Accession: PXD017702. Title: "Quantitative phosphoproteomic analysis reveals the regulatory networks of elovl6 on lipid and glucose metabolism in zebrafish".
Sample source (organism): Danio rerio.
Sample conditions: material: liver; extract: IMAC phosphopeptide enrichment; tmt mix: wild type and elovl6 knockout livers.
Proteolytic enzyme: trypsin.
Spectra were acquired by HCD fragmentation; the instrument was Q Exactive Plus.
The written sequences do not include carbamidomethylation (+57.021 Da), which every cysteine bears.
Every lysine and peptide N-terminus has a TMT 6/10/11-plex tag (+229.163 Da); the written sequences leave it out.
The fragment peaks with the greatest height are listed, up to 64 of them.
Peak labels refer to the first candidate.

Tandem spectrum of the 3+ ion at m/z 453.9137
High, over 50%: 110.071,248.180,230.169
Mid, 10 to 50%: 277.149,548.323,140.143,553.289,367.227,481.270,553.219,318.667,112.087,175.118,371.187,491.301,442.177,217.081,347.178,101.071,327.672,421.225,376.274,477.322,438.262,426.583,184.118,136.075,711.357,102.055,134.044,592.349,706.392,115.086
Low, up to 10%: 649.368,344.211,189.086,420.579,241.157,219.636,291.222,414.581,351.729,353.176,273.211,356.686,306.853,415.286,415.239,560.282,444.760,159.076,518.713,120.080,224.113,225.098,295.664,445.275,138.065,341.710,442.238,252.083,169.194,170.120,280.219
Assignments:
134.044 → y1
491.301 → y2
548.323 → y3
649.368 → y4
706.392 → y5
367.227 → b1
184.118 → b1++
438.262 → b2
219.636 → b2++
553.289 → b3
277.149 → b3++
327.672 → b4++
711.357 → b5
318.667 → b4-H2O++
347.178 → b5-H2O++
110.071 → immonium H
230.169 → whole tag
Putative peptide: HADTGTGKD (0.99)
Precursor error: -0.2 ppm | Explained intensity: 44% | Cleavages seen: 8 of 8 | Source protein: Rho guanine nucleotide exchange factor 5 isoform X1 (arhgef15b, A0A8M3BE83) | Residues: 306-314 | Organism: Danio rerio | Neutral mass: 1358.719 Da